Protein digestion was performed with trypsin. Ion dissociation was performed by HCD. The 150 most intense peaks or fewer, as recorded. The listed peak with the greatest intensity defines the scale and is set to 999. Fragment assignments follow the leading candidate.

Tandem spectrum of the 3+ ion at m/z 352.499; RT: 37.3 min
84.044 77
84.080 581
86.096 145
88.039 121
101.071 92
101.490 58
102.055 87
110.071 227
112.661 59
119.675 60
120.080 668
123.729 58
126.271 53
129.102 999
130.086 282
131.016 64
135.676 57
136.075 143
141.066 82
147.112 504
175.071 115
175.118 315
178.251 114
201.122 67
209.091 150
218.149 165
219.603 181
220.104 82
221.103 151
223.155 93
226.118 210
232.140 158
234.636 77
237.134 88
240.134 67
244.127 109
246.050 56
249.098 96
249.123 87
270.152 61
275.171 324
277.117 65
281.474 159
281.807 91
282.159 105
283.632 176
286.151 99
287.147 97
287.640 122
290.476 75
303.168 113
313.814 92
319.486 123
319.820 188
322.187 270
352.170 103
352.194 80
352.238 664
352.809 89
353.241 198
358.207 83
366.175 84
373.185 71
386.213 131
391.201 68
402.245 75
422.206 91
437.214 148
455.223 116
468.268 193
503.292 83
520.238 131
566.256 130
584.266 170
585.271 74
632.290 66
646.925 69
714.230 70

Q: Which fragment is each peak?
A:
imm E-H2O: 84.044
imm K-NH3: 84.080
a1: 88.039
imm E: 102.055
imm F: 120.080
y1-H2O: 129.102
y1-NH3: 130.086
y1: 147.112
y2-NH3: 201.122
y2: 218.149
b2-H2O: 226.118
b2: 244.127
y3: 275.171
y4-CH4SO: 358.207
b3-H2O: 373.185
b3: 391.201
y4: 422.206
b4: 520.238

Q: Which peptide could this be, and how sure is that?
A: DKFENM(ox)GAK (prob. 99%)